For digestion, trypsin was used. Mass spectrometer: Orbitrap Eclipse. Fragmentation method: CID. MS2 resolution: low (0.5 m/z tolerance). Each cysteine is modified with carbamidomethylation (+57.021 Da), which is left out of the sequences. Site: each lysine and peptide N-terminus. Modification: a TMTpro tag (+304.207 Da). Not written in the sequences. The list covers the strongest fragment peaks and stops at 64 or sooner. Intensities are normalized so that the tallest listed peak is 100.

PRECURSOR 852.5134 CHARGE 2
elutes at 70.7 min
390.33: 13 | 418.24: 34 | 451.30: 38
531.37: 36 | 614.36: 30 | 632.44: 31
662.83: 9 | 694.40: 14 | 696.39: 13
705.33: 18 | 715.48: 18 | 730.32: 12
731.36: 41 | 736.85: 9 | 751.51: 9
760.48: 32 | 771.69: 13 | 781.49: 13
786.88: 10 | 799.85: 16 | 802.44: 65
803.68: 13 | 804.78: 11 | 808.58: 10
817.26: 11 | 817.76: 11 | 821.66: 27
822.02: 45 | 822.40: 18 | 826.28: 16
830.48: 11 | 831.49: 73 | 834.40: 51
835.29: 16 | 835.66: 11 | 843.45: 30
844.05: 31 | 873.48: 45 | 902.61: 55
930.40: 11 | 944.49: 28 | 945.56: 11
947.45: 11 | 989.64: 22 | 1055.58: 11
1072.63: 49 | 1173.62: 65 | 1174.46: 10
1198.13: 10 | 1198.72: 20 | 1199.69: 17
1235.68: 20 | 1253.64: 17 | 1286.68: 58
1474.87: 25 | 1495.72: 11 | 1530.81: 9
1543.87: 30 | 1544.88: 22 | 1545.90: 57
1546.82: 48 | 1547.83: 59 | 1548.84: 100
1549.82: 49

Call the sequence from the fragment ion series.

For the precursor at m/z 852.5134 in charge state 2+, the neutral mass is 1703.012 Da.

From a start of water plus a proton (19.018), the y ions read from the C-terminal end:
y1 451.30: +432.28 = K(+304.21)
y3 715.48: +264.18 = a gap that may be T + Y (this step gives no order)
y4 802.44: +86.96 = S
y5 873.48: +71.04 = A
y6 944.49: +71.01 = A
y7 1072.63: +128.14 = Q
y8 1173.62: +100.99 = T
y9 1286.68: +113.06 = L/I
Taking the last y ion from MH+ leaves 417.34 = L/I with the terminal +304.21

With a proton (1.007) as the starting point, the b ladder from the N-terminus reads:
b1 418.24: +417.23 = L/I with the terminal +304.21
b2 531.37: +113.13 = L/I
b3 632.44: +101.07 = T
b4 760.48: +128.04 = Q
b5 831.49: +71.01 = A
b6 902.61: +71.12 = A
b7 989.64: +87.03 = S
b9 1253.64: +264.00 = a gap that may be T + Y (this step gives no order)
Beyond the last b ion, up to the whole peptide (MH+, less water): 432.37 = K(+304.21)

These steps get as far as LLTQAAS<264.00>K, leaving the gaps open. Leu and Ile weigh the same, so both are written L.

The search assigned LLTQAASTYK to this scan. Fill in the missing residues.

264.00 Da is TY, whose residues add up to 264.111.
Calculated mass 1703.011 Da; observed 1703.012 Da.

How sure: very high, 99%
Labelled peaks: a1 390.33, b1 418.24, y1 451.30, b2 531.37, y2 or b3-H2O 614.36, b3 632.44, y3 715.48, b4 760.48, y4 802.44, b5 831.49, p-H2O(2+) 843.45, y5 873.48, b6 902.61, y6 944.49, y6 iso1 945.56, b7 989.64, y7-NH3 1055.58, y7 1072.63, y8 1173.62, y8 iso1 1174.46, b9-H2O 1235.68, b9 1253.64, y9 1286.68